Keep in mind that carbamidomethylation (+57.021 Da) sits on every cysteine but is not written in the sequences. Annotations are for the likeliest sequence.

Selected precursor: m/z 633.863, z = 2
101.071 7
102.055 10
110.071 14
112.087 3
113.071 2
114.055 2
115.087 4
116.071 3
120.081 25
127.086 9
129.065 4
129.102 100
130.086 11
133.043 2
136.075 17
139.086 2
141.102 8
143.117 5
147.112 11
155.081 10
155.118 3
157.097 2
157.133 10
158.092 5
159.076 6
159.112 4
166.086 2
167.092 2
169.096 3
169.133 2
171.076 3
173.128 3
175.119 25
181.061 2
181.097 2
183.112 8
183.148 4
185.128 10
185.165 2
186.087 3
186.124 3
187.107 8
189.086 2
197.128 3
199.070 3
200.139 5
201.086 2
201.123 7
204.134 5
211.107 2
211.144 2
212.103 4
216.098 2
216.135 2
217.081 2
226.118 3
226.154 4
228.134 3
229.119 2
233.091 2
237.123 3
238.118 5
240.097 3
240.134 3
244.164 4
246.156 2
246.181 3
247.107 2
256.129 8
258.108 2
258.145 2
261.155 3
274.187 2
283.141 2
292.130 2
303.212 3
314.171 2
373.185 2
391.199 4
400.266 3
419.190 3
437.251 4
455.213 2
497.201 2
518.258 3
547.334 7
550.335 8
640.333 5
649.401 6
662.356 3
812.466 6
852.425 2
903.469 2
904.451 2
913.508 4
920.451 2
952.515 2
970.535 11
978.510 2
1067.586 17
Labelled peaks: 175.119 y1, 1067.586 y9, 136.075 imm(Y), 970.535 y8, 183.112 b2-NH3, 256.129 int. PGT, 550.335 y4, 812.466 y6, 649.401 y5, 238.118 int. PGT-H2O, 158.092 y1-NH3, 200.139 b2, 437.251 y3, 913.508 y7, 419.190 int. PGTY, 112.087 imm(R-NH3), 228.134 b5++, 518.258 int. PGTYV, 274.187 y2, 952.515 y8-H2O
Peptide: AKPGTYVIYVR
P(correct): 99%
Calculated monoisotopic mass: 1265.7132 Da
Explained intensity: 26%
Backbone bonds with an ion: 9 of 10
Organism: Homo sapiens
Stretches of unproven order: A1-K2

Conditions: Sample species: Homo sapiens. The spectra were recorded with HCD fragmentation.